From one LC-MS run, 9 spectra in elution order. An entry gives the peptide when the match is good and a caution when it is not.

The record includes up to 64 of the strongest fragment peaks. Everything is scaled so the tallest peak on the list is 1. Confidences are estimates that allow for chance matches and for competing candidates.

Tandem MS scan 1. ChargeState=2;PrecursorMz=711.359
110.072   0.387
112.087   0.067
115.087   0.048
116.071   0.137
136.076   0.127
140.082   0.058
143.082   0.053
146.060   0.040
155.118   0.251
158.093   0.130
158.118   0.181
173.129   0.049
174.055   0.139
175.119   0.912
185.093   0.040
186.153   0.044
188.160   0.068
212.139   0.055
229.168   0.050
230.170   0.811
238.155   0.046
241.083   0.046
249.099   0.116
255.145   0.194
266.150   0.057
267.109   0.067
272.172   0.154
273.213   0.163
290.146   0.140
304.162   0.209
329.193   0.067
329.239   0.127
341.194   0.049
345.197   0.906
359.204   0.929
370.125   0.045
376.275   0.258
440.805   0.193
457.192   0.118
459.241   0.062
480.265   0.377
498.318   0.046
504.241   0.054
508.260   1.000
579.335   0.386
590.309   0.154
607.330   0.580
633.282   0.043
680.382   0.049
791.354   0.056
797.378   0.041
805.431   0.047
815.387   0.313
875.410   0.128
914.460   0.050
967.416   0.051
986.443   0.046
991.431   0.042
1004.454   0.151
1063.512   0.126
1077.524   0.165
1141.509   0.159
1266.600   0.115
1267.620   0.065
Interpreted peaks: y1 +R (175.12); y2 +P (272.17); y3 +S (359.20); y7 (815.39); y8 +V (914.46); y9 +Y (1077.52); b1 +(tmt)-D (345.20); b2 +Y (508.26); b3 +V (607.33); b5 +PT (805.43); b7 +E(me)D (1063.51); y1-17 (158.09); y2-17 (255.15); y3-18 (341.19); y7-18 (797.38); a2 (480.27); a3 (579.34); int SP (185.09); int PTE(me)D (457.19); immonium R-17 (112.09); immonium Y (136.08); cleaved tag (230.17)
Best hit: (tmt)-DYVPTE(me)DSPR (fair, 70%); or (tmt)-DYVPTED(me)SPR (speculative, 20%)
The doubt is over which residue is modified.
Precursor neutral mass: 1420.703 Da

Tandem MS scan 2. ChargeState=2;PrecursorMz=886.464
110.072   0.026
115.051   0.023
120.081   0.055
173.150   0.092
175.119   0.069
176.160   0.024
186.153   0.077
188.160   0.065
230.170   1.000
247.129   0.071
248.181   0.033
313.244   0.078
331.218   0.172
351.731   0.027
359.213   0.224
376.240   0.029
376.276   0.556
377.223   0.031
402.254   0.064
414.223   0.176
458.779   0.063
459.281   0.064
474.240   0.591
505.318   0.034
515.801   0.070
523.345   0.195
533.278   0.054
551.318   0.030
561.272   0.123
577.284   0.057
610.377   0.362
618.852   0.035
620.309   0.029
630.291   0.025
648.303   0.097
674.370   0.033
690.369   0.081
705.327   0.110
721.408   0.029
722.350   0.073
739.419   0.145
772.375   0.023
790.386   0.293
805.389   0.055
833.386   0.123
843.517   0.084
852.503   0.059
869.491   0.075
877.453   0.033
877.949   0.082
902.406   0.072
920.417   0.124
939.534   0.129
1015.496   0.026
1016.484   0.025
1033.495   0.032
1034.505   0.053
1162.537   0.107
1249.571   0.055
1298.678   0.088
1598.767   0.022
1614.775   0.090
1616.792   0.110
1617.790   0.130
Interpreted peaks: y1 +K(tmt) (376.28); y2 +F (523.35); y3 +S (610.38); y4 +E (739.42); y5 +L (852.50); y6 +S (939.53); y10 (1298.68); b1 +(tmt)-Q(deam) (359.21); b2 +D (474.24); b3 +S (561.27); b4 +S (648.30); b5 +G (705.33); b6 +Q (833.39); b7 +S (920.42); b8 +L (1033.50); b9 +E (1162.54); b10 +S (1249.57); y4-18 (721.41); b4-18 (630.29); b7-18 (902.41); b8-18 (1015.50); a1 (331.22); a3 (533.28); a4 (620.31); a6 (805.39); prec-18^2 (877.45); prec-17^2 (877.95); immonium F (120.08); cleaved tag (230.17)
Best hit: (tmt)-Q(deam)DSSGQSLESFK(tmt) (firm, 99%)
Theoretical neutral mass: 1770.9042 Da | Matched intensity: 67% | Precursor neutral mass: 1770.913 Da | Residues the ladder does not order: none

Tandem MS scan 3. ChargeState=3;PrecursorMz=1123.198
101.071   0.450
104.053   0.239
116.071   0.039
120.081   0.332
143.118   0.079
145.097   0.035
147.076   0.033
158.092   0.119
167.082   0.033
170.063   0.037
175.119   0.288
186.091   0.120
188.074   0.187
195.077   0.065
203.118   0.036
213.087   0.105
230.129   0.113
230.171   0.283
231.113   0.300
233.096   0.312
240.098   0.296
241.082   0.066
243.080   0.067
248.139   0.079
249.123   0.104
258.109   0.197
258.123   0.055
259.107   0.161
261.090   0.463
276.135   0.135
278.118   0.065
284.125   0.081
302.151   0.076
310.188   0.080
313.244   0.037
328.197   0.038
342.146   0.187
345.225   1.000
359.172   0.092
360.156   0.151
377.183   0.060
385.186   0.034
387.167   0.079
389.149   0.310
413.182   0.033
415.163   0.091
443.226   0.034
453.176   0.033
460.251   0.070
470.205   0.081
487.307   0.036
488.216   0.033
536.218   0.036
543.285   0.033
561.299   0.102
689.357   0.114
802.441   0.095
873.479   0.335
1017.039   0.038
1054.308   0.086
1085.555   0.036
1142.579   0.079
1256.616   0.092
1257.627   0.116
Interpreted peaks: y1 +R (175.12); y3 +GL (345.23); y4 +D (460.25); y5 +T (561.30); y6 +Q (689.36); y7 +L (802.44); y8 +A (873.48); y10 +PD (1085.56); y10^2 (543.29); y11 +G (1142.58); y13 +GG (1256.62); b2 +ME (261.09); b3 +Q (389.15); b4 +F (536.22); y1-17 (158.09); y3-17 (328.20); y4-17 (443.23); b2-18 (243.08); a2 (233.10); int PD (213.09); int FT-18 (231.11); int EQ-18 (240.10); int QF-28 (248.14); int FT (249.12); int EQ (258.11); int QF (276.14); int PDA (284.13); int QFT-18 (359.17); int QFT (377.18); int EK(tmt) (487.31); immonium Q (101.07); immonium M (104.05); immonium F (120.08); cleaved tag (230.17); y13+i (1257.63)
Best hit: MEQFTAQNEEEK(tmt)TGGMAGGGPDALQTDGLR (good, 90%)
Theoretical neutral mass: 3366.5659 Da | Matched intensity: 75% | Precursor neutral mass: 3366.572 Da | Residues the ladder does not order: M1-E2, T5-A17, P21-D22, G28-L29

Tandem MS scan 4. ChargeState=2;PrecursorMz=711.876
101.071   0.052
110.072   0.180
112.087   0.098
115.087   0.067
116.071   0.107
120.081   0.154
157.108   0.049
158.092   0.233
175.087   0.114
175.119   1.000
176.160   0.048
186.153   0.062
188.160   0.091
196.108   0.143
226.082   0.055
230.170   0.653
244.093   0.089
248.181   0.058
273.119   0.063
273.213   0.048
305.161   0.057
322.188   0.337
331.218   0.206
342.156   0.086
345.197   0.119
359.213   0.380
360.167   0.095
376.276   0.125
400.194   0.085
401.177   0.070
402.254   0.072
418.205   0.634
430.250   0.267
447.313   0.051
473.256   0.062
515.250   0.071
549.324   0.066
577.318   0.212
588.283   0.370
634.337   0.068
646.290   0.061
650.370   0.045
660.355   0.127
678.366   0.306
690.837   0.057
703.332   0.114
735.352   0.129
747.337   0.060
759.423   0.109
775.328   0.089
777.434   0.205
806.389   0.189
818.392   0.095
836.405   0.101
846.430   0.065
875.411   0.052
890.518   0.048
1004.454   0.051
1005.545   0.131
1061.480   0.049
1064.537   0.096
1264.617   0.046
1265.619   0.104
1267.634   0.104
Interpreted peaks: y1 +R (175.12); y3 +QN(deam) (418.21); y7 (846.43); y9 +AF (1064.54); b1 +(tmt)-E (359.21); b2 +A (430.25); b3 +F (577.32); b4 +T (678.37); b5 +V (777.43); b6 +I (890.52); b7 +D (1005.55); y1-18 (157.11); y1-17 (158.09); y2-17 (273.12); y3-18 (400.19); y3-17 (401.18); b4-18 (660.36); b5-18 (759.42); a1 (331.22); a2 (402.25); a3 (549.32); a4 (650.37); int DQ (244.09); immonium Q (101.07); immonium R-17 (112.09); immonium F (120.08); cleaved tag (230.17)
Best hit: (tmt)-EAFTVIDQN(deam)R (firm, 98%)
Theoretical neutral mass: 1421.7353 Da | Matched intensity: 60% | Precursor neutral mass: 1421.737 Da | Residues the ladder does not order: Q8-N9

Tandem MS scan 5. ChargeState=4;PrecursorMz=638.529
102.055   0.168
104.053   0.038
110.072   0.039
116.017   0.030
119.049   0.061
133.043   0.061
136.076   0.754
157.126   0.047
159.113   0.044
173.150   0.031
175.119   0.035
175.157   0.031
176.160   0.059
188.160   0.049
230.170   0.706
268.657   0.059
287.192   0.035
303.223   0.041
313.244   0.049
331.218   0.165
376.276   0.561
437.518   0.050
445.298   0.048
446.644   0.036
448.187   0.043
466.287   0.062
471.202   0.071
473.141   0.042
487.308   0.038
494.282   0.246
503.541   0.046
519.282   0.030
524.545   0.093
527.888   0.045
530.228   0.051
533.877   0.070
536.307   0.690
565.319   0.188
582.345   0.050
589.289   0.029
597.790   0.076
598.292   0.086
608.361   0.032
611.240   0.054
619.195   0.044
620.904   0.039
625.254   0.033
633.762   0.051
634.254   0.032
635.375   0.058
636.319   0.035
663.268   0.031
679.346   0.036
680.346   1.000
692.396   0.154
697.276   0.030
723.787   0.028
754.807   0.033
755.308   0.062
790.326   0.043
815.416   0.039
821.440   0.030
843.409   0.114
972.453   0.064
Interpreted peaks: y1 +K(tmt) (376.28); y2 +C(cam) (536.31); y2^2 (268.66); y3 +V (635.38); y4 +G (692.40); y5 +E (821.44); y9^2 (697.28); y11^2 +SV (790.33); b1 +(tmt)-T (331.22); b2 +Y (494.28); b3 +A (565.32); b4 +D (680.35); b5 +Y (843.41); b6 +E (972.45); y2-17 (519.28); a1 (303.22); a2 (466.29); a5 (815.42); immonium E (102.06); immonium M (104.05); immonium C(cam) (133.04); immonium Y (136.08); cleaved tag (230.17)
Best hit: (tmt)-TYADYESVNEC(cam)MEGVC(cam)K(tmt) with a potassium ion in place of a proton (+37.956 Da) (unlocalised) (good, 90%)
Precursor neutral mass: 2550.087 Da

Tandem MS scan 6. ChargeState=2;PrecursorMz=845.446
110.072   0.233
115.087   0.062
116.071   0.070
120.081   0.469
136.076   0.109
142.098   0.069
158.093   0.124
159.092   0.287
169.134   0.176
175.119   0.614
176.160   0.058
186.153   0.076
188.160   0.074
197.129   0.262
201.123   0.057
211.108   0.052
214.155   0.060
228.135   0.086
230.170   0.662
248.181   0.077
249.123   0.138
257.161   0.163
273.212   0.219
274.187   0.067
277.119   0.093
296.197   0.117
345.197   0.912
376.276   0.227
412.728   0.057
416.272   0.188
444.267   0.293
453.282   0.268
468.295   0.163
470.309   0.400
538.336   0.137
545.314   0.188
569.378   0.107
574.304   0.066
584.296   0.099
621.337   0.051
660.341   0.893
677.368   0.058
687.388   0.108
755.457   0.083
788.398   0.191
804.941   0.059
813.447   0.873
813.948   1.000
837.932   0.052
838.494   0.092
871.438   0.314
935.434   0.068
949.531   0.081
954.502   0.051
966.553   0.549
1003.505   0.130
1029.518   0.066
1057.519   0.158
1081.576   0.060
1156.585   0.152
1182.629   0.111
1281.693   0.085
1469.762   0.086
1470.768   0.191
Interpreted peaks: y1 +R (175.12); y2 +V (274.19); y4 +PV (470.31); y5 +V (569.38); y6 +W (755.46); b1 +(tmt)-D (345.20); b2 +V (444.27); b3 +T (545.31); b4 +D (660.34); b5 +Q (788.40); b6 +M(ox) (935.43); y1-17 (158.09); y2-17 (257.16); y4-17 (453.28); y7-64 (838.49); y8-64 (966.55); y9-64 (1081.58); y10-64 (1182.63); y11-64 (1281.69); b6-64 (871.44); b7-64 (1057.52); b8-64 (1156.59); a2 (416.27); prec-64^2 (813.45); int VPV (296.20); immonium W (159.09); cleaved tag (230.17); prec-64^2+i (813.95)
Best hit: (tmt)-DVTDQM(ox)WVPVVR (firm, 99%)
Theoretical neutral mass: 1688.8759 Da | Matched intensity: 69% | Precursor neutral mass: 1688.877 Da | Peptide ends: one end was not made by the enzyme | Residues the ladder does not order: P9-V10

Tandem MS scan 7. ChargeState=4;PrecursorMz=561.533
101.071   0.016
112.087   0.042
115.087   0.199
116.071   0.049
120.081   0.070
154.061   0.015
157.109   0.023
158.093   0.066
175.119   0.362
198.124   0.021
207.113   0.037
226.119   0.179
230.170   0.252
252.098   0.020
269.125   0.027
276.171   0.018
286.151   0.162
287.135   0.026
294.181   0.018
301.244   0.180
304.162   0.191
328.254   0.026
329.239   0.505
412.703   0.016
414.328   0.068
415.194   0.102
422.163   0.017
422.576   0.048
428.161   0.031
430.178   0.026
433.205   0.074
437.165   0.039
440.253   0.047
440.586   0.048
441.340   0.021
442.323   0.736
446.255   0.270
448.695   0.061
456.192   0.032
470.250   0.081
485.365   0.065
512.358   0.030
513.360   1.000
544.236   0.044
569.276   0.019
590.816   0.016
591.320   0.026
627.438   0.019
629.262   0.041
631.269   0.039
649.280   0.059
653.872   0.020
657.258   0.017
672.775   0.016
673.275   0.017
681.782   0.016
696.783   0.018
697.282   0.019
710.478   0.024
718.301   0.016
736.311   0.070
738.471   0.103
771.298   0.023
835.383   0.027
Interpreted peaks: y1 +R (175.12); y2 +E (304.16); y3 +E (433.21); y5 +SE (649.28); y6 +S (736.31); y7 +V (835.38); y12^2 (696.78); b1 +(tmt)-V (329.24); b2 +L (442.32); b3 +A (513.36); b5 +PQ (738.47); y1-18 (157.11); y1-17 (158.09); y2-18 (286.15); y2-17 (287.14); y3-18 (415.19); y4-18 (544.24); y5-18 (631.27); y6-18 (718.30); a1 (301.24); a2 (414.33); a3 (485.37); a5 (710.48); int PQ-28 (198.12); int PQ (226.12); immonium Q (101.07); immonium R-17 (112.09); immonium F (120.08); cleaved tag (230.17); y12^2+i (697.28)
Best hit: (tmt)-VLAPQISFGLDVSSEEER with a calcium ion in place of two protons (+37.947 Da) (unlocalised) (good, 90%)
Precursor neutral mass: 2242.103 Da

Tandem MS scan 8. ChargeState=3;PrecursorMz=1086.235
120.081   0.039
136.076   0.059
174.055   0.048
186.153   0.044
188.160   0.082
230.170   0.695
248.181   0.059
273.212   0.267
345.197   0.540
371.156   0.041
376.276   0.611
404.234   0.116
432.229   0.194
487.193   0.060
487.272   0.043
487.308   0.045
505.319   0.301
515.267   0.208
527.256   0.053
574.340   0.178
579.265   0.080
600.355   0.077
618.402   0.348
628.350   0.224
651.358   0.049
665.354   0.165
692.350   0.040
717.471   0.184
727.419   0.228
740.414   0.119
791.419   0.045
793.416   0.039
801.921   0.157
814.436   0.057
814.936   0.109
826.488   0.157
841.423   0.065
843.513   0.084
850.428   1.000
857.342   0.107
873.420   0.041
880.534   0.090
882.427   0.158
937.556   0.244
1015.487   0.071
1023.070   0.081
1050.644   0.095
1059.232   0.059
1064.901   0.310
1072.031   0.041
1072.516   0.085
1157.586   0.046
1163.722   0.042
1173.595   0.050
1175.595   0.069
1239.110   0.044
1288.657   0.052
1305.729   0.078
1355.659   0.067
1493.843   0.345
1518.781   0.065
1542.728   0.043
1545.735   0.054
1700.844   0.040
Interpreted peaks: y1 +K(tmt) (376.28); y2 +E (505.32); y3 +L (618.40); y4 +V (717.47); y5 +Y (880.53); y6 +G (937.56); y7 +L (1050.64); y8 +I (1163.72); y12 (1493.84); b1 +(tmt)-D (345.20); b2 +S (432.23); b3 +M(ox) (579.27); b4 +I (692.35); b5 +V (791.42); b13^2 (882.43); y2-18 (487.31); y19-17^2 (1175.60); b3-64 (515.27); b4-64 (628.35); b5-64 (727.42); b6-64 (826.49); b8-64 (1173.60); b13-18^2 (873.42); a2 (404.23); prec-64^3 (1064.90); int PASD (371.16); immonium Y (136.08); cleaved tag (230.17)
Best hit: (tmt)-DSM(ox)IVVW(diox)ERPASDGGSEILGYVLEK(tmt) (fair, 80%)
Precursor neutral mass: 3255.683 Da

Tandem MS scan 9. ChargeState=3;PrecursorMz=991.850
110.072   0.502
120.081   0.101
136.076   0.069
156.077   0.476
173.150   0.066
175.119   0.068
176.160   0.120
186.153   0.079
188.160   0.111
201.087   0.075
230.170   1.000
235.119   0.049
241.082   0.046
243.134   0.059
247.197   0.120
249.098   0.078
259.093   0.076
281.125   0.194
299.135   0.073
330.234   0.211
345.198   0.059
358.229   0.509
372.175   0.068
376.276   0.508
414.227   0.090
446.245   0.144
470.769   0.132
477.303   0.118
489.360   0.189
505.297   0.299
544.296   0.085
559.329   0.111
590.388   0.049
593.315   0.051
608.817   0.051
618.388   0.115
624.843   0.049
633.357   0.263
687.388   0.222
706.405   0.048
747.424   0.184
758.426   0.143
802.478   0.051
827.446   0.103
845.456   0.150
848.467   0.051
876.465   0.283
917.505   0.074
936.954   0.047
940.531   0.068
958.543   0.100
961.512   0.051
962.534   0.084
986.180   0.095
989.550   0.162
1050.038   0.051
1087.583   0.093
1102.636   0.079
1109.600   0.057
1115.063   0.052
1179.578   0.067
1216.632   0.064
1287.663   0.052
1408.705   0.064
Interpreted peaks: y1 +K(tmt) (376.28); y2 +I (489.36); y6 (962.53); y7 +F (1109.60); y8^2 +R (633.36); b1 +(tmt)-Q (358.23); b2 +F (505.30); b3 +L (618.39); b4 +E (747.42); b5 +E (876.47); b6 +L (989.55); b7 +L (1102.64); y8-17^2 (624.84); a1 (330.23); a2 (477.30); a3 (590.39); a5 (848.47); prec-17^3 (986.18); int LEE (372.18); immonium F (120.08); cleaved tag (230.17)
Best hit: (tmt)-QFLEELLTTQ(deam)C(cam)DRFSQEEIK(tmt) (fair, 75%); or (tmt)-QFLEELLTTQC(cam)DRFSQEEIK(tmt) selected as M+1 (speculative, 20%)
The 1 Da shift has two readings: isotope or deamidation.
Precursor neutral mass: 2972.528 Da

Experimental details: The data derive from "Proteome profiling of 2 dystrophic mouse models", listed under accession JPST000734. Taxonomy: Mus musculus. The sample: strain: C57BL/6 background; material: tibialis anterior muscle; health: mixed: healthy and Duchenne muscular dystrophy models; time: 80 weeks of age; multiplexed genotypes: wild type, mdx, mdx52 (3 mice each); fraction: IEF fraction 19. Protein digestion was performed with trypsin. Fragment spectra were generated by HCD and measured on Q Exactive.